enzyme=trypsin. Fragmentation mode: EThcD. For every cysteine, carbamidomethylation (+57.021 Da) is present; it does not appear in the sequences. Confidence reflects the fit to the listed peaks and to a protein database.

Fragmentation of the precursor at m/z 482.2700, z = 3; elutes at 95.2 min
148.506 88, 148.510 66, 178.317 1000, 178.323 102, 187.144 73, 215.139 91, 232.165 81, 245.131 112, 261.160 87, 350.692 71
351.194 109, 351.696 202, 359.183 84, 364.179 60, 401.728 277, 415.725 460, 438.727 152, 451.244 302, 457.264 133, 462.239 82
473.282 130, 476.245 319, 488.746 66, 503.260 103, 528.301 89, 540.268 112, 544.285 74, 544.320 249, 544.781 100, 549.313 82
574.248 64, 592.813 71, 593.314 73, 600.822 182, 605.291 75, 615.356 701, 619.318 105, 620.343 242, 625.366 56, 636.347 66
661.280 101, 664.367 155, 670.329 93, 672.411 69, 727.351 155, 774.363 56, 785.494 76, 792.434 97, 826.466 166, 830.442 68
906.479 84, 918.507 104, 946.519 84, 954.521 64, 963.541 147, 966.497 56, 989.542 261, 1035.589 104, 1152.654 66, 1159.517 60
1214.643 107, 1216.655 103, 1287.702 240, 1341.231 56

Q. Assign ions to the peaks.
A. {"473.282": "y4", "544.320": "y5 +A", "615.356": "y6 +A", "457.264": "z4", "528.301": "z5 +A", "826.466": "z8 +NIA", "954.521": "z9 +Q", "1214.643": "z11 +M[+15.9949]L", "664.367": "z12^2+ +I", "215.139": "b2 +TI", "830.442": "b7", "232.165": "c2 +TI", "620.343": "c5 +M[+15.9949]LQ", "918.507": "c8 +NIA", "989.542": "c9 +A", "1287.702": "c12 +NIA", "187.144": "a2"}

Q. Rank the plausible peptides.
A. TIM[+15.9949]LQNIAANIAR
Probability: 99%

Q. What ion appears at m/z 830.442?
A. The peak at m/z 830.442 is the ion b7, which here means the first 7 residues (TIMLQNI), charge 1+.